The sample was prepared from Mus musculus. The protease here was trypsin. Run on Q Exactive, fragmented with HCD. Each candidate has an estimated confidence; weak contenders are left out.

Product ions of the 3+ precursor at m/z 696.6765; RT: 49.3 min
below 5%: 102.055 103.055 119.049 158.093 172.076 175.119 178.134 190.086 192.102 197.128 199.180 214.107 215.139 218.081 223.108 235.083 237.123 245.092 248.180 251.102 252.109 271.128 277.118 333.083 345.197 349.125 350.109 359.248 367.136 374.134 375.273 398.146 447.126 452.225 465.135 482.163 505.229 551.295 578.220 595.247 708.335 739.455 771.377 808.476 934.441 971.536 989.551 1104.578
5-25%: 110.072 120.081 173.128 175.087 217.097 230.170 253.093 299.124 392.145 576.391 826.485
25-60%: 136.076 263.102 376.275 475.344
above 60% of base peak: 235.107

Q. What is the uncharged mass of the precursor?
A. 2087.008 Da, which is the difference m/z − 1.00728 multiplied by 3.

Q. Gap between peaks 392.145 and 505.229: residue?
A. The match is leucine or isoleucine (L/I): gap 113.084, residue mass 113.084.

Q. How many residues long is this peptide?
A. Number of residues: 15.

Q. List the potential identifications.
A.
#1 DFEIIDNHDYSYTVK[TMT6plex] (99%)

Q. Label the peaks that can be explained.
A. 235.11 is a(2); 376.28 is y(1); 136.08 is imm(Y); 263.10 is b(2); 475.34 is y(2); 120.08 is imm(F); 576.39 is y(3); 230.17 is cleaved tag; 392.15 is b(3); 110.07 is imm(H); 826.49 is y(5); 253.09 is HD internal; 367.14 is DNH internal; 739.46 is y(4); 223.11 is YS-CO internal; 482.16 is DNHD internal; 989.55 is y(6); 252.11 is NH internal; 245.09 is b(2)-H2O; 277.12 is FE internal; 102.06 is imm(E); 1104.58 is y(7); 808.48 is y(5)-H2O; 251.10 is YS internal; 374.13 is b(3)-H2O; 505.23 is b(4); 359.25 is y(1)-NH3; 971.54 is y(6)-H2O

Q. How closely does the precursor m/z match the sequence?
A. Calculated m/z 696.6756 implies an error of +1.3 ppm.

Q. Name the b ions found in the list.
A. b2, b3 and b4.

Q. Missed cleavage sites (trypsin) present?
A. Zero.